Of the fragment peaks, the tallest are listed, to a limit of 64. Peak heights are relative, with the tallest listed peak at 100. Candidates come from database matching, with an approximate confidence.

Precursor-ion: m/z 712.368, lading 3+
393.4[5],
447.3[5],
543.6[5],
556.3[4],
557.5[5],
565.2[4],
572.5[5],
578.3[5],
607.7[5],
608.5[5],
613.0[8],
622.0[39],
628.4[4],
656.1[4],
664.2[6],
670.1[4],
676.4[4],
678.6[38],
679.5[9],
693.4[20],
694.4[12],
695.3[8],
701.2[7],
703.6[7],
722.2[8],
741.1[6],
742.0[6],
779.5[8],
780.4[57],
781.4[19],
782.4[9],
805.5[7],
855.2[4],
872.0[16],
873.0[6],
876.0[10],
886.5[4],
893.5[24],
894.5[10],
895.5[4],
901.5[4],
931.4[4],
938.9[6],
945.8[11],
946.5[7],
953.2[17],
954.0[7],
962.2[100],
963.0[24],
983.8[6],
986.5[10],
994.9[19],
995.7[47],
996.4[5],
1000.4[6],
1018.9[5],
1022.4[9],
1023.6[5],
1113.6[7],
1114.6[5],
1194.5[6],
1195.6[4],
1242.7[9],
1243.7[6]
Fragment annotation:
| m/z | ion |
|---|---|
| 393.4 | y3 |
| 557.5 | b11^2 |
| 578.3 | y5 |
| 613.0 | b12-H2O^2 |
| 622.0 | b12^2 |
| 676.4 | y6-NH3 |
| 678.6 | b13^2 |
| 693.4 | y6 |
| 694.4 | y6+i |
| 722.2 | b14^2 |
| 779.5 | b15^2 |
| 780.4 | y7 |
| 781.4 | y7+i |
| 872.0 | b17^2 |
| 876.0 | y16^2 |
| 893.5 | y8 |
| 894.5 | y8+i |
| 945.8 | b18^2 |
| 953.2 | y18-H2O^2 |
| 962.2 | y18^2 |
| 986.5 | b19-NH3^2 or b19-H2O^2 |
| 994.9 | b19^2 |
| 1000.4 | b10 |
| 1022.4 | y9 |
| 1023.6 | y9+i |
| 1113.6 | b11 |
| 1114.6 | b11+i |
| 1242.7 | b12 |
| 1243.7 | b12+i |
Peptide matches:
1) VIGDTGDKVDIELSDNAFVK | 99%
Chemical formula: C93H151N23O34 | Bonds covered: 11 of 19 | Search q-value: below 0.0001

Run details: The study covers Bathymodiolus thermophilus and Bathymodiolus azoricus. Recorded for this sample: material: gill tissue. For digestion, trypsin was used. Fragment masses are of low resolution, good to about 0.5 m/z.